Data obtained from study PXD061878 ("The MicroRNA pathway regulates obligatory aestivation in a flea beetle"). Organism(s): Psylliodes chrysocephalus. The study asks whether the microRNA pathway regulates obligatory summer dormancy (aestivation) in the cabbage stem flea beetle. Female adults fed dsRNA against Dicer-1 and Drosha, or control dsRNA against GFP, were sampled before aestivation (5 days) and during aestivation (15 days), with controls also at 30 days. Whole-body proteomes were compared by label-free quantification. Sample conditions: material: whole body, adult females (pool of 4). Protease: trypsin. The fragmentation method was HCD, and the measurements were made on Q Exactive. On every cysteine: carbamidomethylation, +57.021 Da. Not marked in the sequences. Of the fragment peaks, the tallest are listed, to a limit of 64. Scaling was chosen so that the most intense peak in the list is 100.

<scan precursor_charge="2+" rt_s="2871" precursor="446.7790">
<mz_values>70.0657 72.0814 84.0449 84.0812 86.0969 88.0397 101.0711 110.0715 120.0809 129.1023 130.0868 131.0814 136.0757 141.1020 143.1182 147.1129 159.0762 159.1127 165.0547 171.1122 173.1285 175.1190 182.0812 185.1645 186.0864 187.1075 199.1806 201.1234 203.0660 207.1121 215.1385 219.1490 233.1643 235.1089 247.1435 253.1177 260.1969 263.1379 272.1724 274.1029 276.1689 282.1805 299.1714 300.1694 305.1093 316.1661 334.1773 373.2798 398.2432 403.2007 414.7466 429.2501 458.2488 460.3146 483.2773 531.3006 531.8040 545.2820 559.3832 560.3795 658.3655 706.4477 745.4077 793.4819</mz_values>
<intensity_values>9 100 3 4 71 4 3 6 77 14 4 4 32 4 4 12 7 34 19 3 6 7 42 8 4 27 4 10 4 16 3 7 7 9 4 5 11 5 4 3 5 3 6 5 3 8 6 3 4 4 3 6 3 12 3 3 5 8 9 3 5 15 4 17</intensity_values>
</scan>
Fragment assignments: 72.0814 [immonium V], 84.0812 [immonium K-NH3], 86.0969 [immonium L/I], 120.0809 [immonium F], 129.1023 [y1-H2O], 130.0868 [y1-NH3], 147.1129 [y1], 159.1127 [a2], 173.1285 [internal SI-CO], 187.1075 [b2], 201.1234 [internal SI], 207.1121 [internal SF-CO], 219.1490 [internal FV-CO], 235.1089 [internal SF], 247.1435 [internal FV], 260.1969 [y2], 316.1661 [b3-H2O], 334.1773 [b3], 373.2798 [y3], 460.3146 [y4], 559.3832 [y5], 706.4477 [y6], 793.4819 [y7]
Top hit: VSFVSILK, 99%
Modifications: none; Formula: C43H73N9O11; Theoretical neutral mass: 891.5430 Da; Precursor error: +0.6 ppm; Bonds covered: 7 of 7; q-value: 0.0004; Protein match: Uncharacterized protein (PSYICH_LOCUS12538, A0A9P0GGH5); Location: 418-425; Order not fixed by the main ion series: none